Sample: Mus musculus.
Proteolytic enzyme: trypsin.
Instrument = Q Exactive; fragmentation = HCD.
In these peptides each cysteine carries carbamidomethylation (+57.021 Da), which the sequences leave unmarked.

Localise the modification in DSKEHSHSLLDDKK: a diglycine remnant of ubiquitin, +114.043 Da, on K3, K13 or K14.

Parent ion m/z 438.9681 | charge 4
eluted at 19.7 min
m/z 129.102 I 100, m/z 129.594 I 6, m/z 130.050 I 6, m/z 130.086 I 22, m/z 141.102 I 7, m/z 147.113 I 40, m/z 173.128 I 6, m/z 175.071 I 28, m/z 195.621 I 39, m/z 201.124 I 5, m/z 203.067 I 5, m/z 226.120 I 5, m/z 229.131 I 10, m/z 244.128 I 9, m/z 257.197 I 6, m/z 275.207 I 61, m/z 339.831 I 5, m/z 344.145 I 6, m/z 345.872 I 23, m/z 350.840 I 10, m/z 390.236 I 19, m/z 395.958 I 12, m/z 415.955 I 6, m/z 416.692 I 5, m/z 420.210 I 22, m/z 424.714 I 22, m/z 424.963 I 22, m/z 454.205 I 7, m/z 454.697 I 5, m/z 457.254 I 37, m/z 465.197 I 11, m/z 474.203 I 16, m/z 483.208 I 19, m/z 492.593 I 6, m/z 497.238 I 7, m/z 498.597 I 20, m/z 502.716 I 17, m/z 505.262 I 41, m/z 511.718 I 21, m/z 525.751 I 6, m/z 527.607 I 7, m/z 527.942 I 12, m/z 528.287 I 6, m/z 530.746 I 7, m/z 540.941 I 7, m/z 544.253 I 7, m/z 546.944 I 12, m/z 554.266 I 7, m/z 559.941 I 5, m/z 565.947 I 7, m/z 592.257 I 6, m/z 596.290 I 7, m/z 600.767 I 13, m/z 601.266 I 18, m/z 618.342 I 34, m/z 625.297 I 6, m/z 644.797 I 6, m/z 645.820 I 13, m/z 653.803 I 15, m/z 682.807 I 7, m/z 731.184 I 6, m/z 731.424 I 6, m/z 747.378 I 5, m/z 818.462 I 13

Fits K3, not K13: y3++ at 195.621, y2 at 275.207 and y4 at 505.262. When tested against y1 at 147.113, y2 at 275.207 and y4 at 505.262, the placement at K3 holds and the placement at K14 does not. The modification lies on K3, hence DSK[GG]EHSHSLLDDKK.

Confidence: 99%
Assignments: 129.102 -> y1-H2O, 275.207 -> y2, 505.262 -> y4, 147.113 -> y1, 195.621 -> y3++, 618.342 -> y5, 175.071 -> a2, 130.086 -> y1-NH3, 511.718 -> b8++, 390.236 -> y3, 502.716 -> b8-H2O++, 818.462 -> y7, 645.820 -> y11-H2O++, 244.128 -> y4-H2O++, 129.594 -> y2-NH3++, 257.197 -> y2-H2O, 344.145 -> int. LDD, 731.424 -> y6, 203.067 -> b2